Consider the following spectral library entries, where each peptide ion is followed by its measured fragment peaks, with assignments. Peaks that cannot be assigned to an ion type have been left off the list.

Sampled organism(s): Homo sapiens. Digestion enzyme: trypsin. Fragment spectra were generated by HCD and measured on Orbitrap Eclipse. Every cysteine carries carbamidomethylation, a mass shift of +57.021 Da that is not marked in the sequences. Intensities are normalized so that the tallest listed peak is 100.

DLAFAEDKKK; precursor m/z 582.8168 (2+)
120.081 (10) <F immonium>;
129.102 (25) <y1-H2O>;
130.087 (6) <y1-NH3>;
147.113 (13) <y1>;
191.117 (12) <internal-AF-CO>;
201.123 (100) <a2>;
219.113 (12) <internal-AF>;
229.118 (76) <b2>;
244.129 (9) <internal-DK>;
257.198 (6) <y2-H2O>;
275.207 (7) <y2>;
300.154 (32) <b3>;
359.708 (4) <y6^2+>;
403.301 (10) <y3>;
424.237 (4) <y7-H2O^2+>;
433.242 (14) <y7^2+>;
444.208 (4) <internal-AEDK>;
447.222 (4) <b4>;
459.750 (4) <y8-H2O^2+>;
463.182 (5) <internal-FAED>;
468.758 (20) <y8^2+>;
518.330 (5) <y4>;
573.805 (4) <precursor-H2O^2+>;
574.300 (4) <precursor-NH3^2+>;
647.373 (12) <y5>;
700.389 (5) <y6-H2O>;
718.406 (49) <y6>;
847.464 (5) <y7-H2O>;
865.476 (56) <y7>;
936.509 (61) <y8>
Probability: 0.99

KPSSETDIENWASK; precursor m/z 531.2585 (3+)
129.102 (57) <y1-H2O>;
130.086 (16) <y1-NH3>;
147.113 (19) <y1>;
159.091 (11) <W immonium>;
216.135 (7) <y2-H2O>;
226.153 (9) <b2>;
234.144 (15) <y2>;
305.181 (15) <y3>;
491.263 (13) <y4>;
529.261 (12) <b5>;
587.303 (6) <y5-H2O>;
605.301 (32) <y5>;
617.241 (9) <internal-PSSETD>;
630.308 (10) <b6>;
716.337 (14) <y6-H2O>;
727.328 (23) <b7-H2O>;
734.350 (60) <y6>;
745.334 (100) <b7>;
847.440 (12) <y7>;
858.425 (20) <b8>;
962.461 (7) <y8>;
1101.499 (7) <b10>
Probability: 0.99

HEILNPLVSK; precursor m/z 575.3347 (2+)
129.103 (53) <y1-H2O>;
147.113 (31) <y1>;
216.134 (30) <y2-H2O>;
234.145 (48) <y2>;
267.109 (32) <b2>;
352.689 (22) <b6^2+>;
543.351 (21) <y5>;
607.317 (100) <b5>;
817.446 (25) <b7>;
883.561 (19) <y8>
Probability: 0.99